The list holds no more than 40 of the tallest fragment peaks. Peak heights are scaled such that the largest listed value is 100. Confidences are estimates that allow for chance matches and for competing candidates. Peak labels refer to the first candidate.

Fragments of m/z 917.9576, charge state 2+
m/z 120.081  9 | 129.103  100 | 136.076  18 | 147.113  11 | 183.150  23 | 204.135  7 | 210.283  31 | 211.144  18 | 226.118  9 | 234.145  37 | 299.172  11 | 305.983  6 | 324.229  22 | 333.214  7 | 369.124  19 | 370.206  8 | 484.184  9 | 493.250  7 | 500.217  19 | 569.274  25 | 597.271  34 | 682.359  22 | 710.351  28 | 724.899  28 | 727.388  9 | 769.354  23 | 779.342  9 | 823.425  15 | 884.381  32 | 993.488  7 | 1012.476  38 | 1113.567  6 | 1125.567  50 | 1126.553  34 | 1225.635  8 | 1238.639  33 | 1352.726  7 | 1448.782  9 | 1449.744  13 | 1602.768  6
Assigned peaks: 120.081 -> imm. F | 129.103 -> y1-H2O | 147.113 -> y1 | 183.150 -> PI-CO internal | 211.144 -> PI internal | 234.145 -> y2 | 324.229 -> PII internal | 333.214 -> y3 | 369.124 -> b3-H2O | 484.184 -> b4 | 493.250 -> y4 | 569.274 -> a5 | 597.271 -> b5 | 682.359 -> a6 | 710.351 -> b6 | 724.899 -> y12(2+) | 769.354 -> y6 | 823.425 -> b7 | 884.381 -> y7 | 1012.476 -> y8 | 1125.567 -> y9 | 1238.639 -> y10 | 1448.782 -> y12
Top hit: C(pyrocam)DKPIILKDFEC(cam)VSK (likely, 70%)

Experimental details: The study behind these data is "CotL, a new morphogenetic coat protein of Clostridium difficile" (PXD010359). Origin (species): Clostridioides difficile 630. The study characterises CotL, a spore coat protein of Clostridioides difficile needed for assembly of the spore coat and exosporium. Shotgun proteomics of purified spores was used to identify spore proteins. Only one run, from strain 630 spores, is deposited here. Experimental condition: strain: 630; material: spores; extract: total spore proteins, urea 8 M. The digestion used trypsin. Precursors were fragmented using HCD; instrument: Q Exactive HF.